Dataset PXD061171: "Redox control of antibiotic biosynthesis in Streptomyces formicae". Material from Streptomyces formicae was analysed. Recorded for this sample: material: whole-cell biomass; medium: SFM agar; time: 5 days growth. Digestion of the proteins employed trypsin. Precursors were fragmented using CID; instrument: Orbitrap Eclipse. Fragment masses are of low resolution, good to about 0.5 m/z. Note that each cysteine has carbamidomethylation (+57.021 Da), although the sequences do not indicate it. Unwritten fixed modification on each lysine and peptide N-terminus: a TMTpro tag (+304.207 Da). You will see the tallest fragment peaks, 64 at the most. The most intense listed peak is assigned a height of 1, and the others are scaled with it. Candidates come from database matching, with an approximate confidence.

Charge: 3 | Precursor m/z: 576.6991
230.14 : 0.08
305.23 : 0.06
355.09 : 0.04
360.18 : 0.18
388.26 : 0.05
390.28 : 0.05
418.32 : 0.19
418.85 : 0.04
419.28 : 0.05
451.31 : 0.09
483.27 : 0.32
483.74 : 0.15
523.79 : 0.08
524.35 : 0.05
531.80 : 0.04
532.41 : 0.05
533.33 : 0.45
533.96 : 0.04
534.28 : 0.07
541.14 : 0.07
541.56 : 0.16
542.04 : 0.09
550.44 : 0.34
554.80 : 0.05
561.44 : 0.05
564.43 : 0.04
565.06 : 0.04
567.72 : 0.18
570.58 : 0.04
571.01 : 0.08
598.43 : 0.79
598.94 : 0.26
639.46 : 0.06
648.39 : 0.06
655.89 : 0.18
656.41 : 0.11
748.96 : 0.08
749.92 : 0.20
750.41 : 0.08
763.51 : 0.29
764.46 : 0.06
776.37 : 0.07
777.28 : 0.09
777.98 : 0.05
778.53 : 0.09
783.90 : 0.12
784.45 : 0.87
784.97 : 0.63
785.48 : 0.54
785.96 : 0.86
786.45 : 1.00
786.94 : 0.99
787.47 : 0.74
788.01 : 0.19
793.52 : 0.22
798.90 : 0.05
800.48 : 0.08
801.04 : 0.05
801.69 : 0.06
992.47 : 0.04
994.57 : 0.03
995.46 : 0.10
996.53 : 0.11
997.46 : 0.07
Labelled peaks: 390.28 = a1 | 418.32 = b1 | 451.31 = y1 | 483.27 = b3 2+ | 531.80 = b4 2+ | 533.33 = b2 | 561.44 = y2-H2O | 598.43 = y5 2+ | 639.46 = b6 2+ | 648.39 = y3-H2O | 655.89 = y6 2+ | 763.51 = y4 | 764.46 = y4 13C
Proposed peptide: IDKPSQK, probability 0.99
Modified residues: only the fixed ones; Matched intensity: 21%; Bonds covered: 5 of 6; From protein: Lipoprotein (KY5_4670c, A0A291QDP4); Organism: Streptomyces formicae; Observed mass: 1727.075 Da; Stretches of unproven order: S5-Q6